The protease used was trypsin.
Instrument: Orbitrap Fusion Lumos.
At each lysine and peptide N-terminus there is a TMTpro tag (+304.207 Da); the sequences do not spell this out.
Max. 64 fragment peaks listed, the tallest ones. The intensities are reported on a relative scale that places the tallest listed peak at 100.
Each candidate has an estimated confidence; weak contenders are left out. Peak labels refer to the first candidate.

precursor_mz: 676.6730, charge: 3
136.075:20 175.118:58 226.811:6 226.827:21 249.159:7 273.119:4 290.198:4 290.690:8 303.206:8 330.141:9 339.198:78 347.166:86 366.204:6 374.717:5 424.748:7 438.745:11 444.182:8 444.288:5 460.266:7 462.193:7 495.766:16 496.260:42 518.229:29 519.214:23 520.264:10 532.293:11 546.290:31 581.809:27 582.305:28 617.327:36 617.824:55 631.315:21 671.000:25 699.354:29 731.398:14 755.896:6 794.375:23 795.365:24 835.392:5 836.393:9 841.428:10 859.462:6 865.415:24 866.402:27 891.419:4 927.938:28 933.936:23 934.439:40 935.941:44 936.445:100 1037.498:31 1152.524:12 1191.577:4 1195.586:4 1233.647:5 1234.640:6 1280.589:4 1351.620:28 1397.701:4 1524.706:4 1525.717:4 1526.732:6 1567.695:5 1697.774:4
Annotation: 175.118 [y1]; 347.166 [y3]; 518.229 [y5]; 631.315 [y6]; 794.375 [y7]; 865.415 [y8]; 936.445 [y9]; 1037.498 [y10]; 1152.524 [y11]; 1280.589 [y12]; 1351.620 [y13]; 1567.695 [y15]; 339.198 [b3^2+]; 374.717 [b4^2+]; 438.745 [b5^2+]; 496.260 [b6^2+]; 582.305 [b8^2+]; 1234.640 [b9]; 617.824 [b9^2+]; 1397.701 [b10]; 699.354 [b10^2+]; 755.896 [b11^2+]; 841.428 [b13^2+]; 273.119 [y2-NH3]; 330.141 [y3-NH3]; 444.182 [y4-NH3]; 731.398 [b4-NH3]; 366.204 [b4-NH3^2+]; 859.462 [b5-NH3]; 671.000 [prec-NH3^3+]; 136.075 [Imm-Y]
Putative peptide: RTDAQN[Deamidated]TAAYIGNGDR, 0.99
Mods: deamidation on N6 | Elemental formula: C77[13C]7H135N25[15N]2O31 | Calculated mass: 2026.9993 Da | Error: -1.0 ppm | Share of listed intensity explained: 63% | Precursor neutral mass: 2026.997 Da | Residues whose order the peaks leave open: T2-D3, G12-N13, G14-D15